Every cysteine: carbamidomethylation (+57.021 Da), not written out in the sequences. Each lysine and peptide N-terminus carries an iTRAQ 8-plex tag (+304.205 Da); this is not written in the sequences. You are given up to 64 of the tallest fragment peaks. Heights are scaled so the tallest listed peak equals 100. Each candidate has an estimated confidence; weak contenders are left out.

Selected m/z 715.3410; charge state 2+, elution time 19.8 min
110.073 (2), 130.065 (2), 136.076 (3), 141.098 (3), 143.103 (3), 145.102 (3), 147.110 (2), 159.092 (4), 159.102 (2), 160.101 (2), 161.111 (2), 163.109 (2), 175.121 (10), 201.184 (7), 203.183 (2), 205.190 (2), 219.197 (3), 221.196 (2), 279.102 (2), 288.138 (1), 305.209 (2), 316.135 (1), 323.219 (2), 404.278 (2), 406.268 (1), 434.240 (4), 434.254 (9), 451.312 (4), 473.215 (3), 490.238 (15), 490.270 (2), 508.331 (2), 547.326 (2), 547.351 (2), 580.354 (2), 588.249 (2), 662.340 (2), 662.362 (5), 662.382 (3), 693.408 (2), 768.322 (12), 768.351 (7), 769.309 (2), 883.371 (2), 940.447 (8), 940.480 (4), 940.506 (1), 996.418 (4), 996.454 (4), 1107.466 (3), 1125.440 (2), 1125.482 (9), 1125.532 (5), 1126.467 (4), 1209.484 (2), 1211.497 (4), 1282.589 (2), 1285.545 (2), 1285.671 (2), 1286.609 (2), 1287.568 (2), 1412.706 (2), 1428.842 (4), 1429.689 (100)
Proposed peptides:
#1 ELDYDWER (prob. 0.99)
Formula: C57[13C]7H92N15[15N]O21
Calculated monoisotopic mass: 1428.6828 Da
Mass error: -10.7 ppm
Matched intensity: 58%
Observed mass: 1428.667 Da
Fragment annotation: 136.08 immonium Y, 159.09 immonium W, 175.12 y1, 305.21 whole tag, 406.27 a1, 434.25 b1, 473.22 y3-NH3, 490.24 y3, 588.25 y4-NH3, 662.36 b3, 768.32 y5, 883.37 y6, 940.45 b5, 996.45 y7, 1429.69 prec

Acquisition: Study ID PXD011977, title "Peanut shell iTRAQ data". Taxonomy: Arachis hypogaea. Sample conditions: run type: fraction series; material: shell; extract: high-pH reversed-phase peptide fraction; itraq channels: mixed treatment conditions. The protease here was trypsin. Note that the instrument was TripleTOF 5600.